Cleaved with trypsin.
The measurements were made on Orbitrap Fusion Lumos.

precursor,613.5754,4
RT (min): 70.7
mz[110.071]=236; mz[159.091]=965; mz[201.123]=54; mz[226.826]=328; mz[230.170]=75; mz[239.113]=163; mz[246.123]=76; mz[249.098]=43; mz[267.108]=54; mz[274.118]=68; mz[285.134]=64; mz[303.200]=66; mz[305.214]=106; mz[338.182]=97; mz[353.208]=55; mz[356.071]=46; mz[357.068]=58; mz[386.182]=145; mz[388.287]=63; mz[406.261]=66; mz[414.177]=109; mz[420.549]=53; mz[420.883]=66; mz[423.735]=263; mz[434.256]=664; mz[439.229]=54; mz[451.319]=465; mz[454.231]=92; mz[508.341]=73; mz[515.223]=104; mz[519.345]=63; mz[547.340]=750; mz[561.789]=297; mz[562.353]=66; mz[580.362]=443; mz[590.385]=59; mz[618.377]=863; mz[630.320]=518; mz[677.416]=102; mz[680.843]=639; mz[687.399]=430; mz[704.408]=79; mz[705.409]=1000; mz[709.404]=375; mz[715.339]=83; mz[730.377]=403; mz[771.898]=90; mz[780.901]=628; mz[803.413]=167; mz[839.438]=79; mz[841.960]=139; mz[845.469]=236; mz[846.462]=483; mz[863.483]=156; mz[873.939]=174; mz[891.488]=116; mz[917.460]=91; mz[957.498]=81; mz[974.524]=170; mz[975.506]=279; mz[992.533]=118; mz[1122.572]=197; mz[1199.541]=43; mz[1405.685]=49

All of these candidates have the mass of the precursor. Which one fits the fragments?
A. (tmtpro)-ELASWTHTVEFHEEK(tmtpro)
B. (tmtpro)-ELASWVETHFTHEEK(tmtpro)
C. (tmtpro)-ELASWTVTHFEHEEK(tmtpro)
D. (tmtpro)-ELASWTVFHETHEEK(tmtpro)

C, that is, (tmtpro)-ELASWTVTHFEHEEK(tmtpro). How many b and y ions match? 18 for A, 14 for B, 23 for C and 18 for D.

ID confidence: 99%
Peak identities: {"Imm-H": 110.071, "Imm-W": 159.091, "int TV": 201.123, "int TH": 239.113, "int SW-CO": 246.123, "int EH-H2O": 249.098, "int EH": 267.108, "int SW": 274.118, "int HF": 285.134, "intact tag": 305.214, "int VTH": 338.182, "int THF": 386.182, "a1": 406.261, "int HFE": 414.177, "y7+++": 420.549, "y7+++ isotope": 420.883, "y4++": 423.735, "b1": 434.256, "int TVTH": 439.229, "y1": 451.319, "y8+++": 454.231, "int THFE": 515.223, "a2": 519.345, "b2": 547.340, "y6++": 561.789, "y2-H2O": 562.353, "y2": 580.362, "a3": 590.385, "b3": 618.377, "y7++": 630.320, "a4": 677.416, "y8++": 680.843, "b4-H2O": 687.399, "b4": 705.409, "y3": 709.404, "y9++": 730.377, "y10-H2O++": 771.898, "y10++": 780.901, "b11++": 803.413, "y4": 846.462, "y11++": 873.939, "b5": 891.488, "y12++": 917.460, "y5-H2O": 957.498, "b6-H2O": 974.524, "y5": 975.506, "b6": 992.533, "y6": 1122.572}